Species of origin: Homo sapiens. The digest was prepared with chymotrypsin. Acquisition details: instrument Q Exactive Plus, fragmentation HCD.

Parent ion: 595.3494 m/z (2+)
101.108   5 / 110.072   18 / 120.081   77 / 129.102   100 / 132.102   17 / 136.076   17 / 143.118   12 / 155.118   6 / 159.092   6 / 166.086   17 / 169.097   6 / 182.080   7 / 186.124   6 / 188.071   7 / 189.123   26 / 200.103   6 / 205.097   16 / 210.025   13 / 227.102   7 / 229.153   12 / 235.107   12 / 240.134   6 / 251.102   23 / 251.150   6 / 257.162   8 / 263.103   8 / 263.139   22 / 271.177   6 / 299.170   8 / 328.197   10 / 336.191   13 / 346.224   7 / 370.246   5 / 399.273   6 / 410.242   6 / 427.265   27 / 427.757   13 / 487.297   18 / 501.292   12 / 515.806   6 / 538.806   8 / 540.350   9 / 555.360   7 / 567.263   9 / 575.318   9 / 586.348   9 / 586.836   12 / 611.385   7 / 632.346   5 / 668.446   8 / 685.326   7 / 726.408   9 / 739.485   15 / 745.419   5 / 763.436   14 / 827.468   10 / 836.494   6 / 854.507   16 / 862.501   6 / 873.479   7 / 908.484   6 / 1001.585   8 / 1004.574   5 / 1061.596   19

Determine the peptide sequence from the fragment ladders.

With m/z 595.3494 and charge 2+, the precursor has a neutral mass of 1188.684 Da.

y series, C-terminal end first, starting from the mass of water plus a proton (19.018):
y1 132.102: +113.084 = L/I
y2 189.123: +57.021 = G
y3 336.191: +147.068 = F
y(n) 763.436: +427.245 = a gap that this step does not resolve
y(n) 862.501: +99.065 = V
y(n) 1004.574: +142.073 = tentatively A + A
y(n) 1061.596: +57.022 = G
What remains between the final y ion and the whole peptide (MH+)? 128.10 = K

Take a proton (1.007) as the start and read the b series from the N-terminus:
b2 186.124: +185.117 = a mass that would fit G + K
b3 257.162: +71.038 = A
b4 328.197: +71.035 = A
b5 427.265: +99.068 = V
b6 555.360: +128.095 = K
b7 668.446: +113.086 = L/I
b8 739.485: +71.039 = A
b9 854.507: +115.022 = D
b10 1001.585: +147.078 = F
From: last b ion; to: whole peptide (MH+ - H2O); difference: 170.10 = a mass that would fit A + V, or G + L/I

The assignment is KGAAVKLADFGL, and calculation gives its mass as 1188.687 Da. The steps do not tell L from I, so the letters chosen there are not shown by the ladders.

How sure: firm, 99%
Labelled peaks:
132.102 → y1
189.123 → y2
336.191 → y3
763.436 → y7
862.501 → y8
1004.574 → y10
1061.596 → y11
186.124 → b2
257.162 → b3
328.197 → b4
427.265 → b5
555.360 → b6
668.446 → b7
739.485 → b8
370.246 → b8^2+
854.507 → b9
427.757 → b9^2+
1001.585 → b10
501.292 → b10^2+
745.419 → y7-H2O
169.097 → b2-NH3
240.134 → b3-NH3
410.242 → b5-NH3
836.494 → b9-H2O
101.108 → a1
399.273 → a5
586.348 → prec-H2O^2+
586.836 → prec-NH3^2+
200.103 → int GAA
205.097 → int FG
235.107 → int DF-CO
263.103 → int DF
299.170 → int GAAV
120.081 → imm(F)